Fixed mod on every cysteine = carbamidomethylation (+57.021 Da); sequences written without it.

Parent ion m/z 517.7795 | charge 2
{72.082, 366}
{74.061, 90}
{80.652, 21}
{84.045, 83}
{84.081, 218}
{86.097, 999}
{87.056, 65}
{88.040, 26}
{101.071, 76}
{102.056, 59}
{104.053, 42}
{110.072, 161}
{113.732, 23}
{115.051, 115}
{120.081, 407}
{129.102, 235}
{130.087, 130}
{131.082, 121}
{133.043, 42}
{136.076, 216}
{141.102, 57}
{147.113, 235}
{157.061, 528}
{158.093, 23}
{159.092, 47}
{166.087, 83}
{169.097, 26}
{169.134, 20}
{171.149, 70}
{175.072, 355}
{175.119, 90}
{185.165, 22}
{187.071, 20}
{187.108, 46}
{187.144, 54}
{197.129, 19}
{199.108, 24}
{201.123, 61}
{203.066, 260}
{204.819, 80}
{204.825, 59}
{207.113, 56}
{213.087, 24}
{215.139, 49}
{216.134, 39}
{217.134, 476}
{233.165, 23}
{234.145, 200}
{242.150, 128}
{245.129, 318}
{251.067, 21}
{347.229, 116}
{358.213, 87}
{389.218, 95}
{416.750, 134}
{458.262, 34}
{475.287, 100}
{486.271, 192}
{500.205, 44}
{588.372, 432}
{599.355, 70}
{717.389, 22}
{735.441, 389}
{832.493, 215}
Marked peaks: 147.113 = y1 +K; 234.145 = y2 +S; 347.229 = y3 +I; 475.287 = y4 +Q; 588.372 = y5 +L; 735.441 = y6 +F; 832.493 = y7 +P; 416.750 = y7²⁺; 203.066 = b2 +SD; 129.102 = y1-H2O; 130.087 = y1-NH3; 216.134 = y2-H2O; 458.262 = y4-NH3; 175.072 = a2; 201.123 = IS internal; 213.087 = DP internal; 217.134 = PF-CO internal; 242.150 = LQ internal; 245.129 = PF internal; 358.213 = PFL internal; 389.218 = FLQ internal; 486.271 = PFLQ internal; 599.355 = PFLQI internal; 84.045 = immonium Q-NH3; 84.081 = immonium K-NH3; 86.097 = immonium L/I; 88.040 = immonium D; 101.071 = immonium Q; 120.081 = immonium F
Sequences that fit: {"SDPFLQISK": "99%"}
Modified residues: none; Chemical formula: C47H75N11O15; Calculated mass: 1033.5444 Da; Share of listed intensity explained: 69%; Order not fixed by the main ion series: S1-D2

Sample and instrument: Enzyme used for proteolysis: trypsin. What were the spectra measured on? Q Exactive.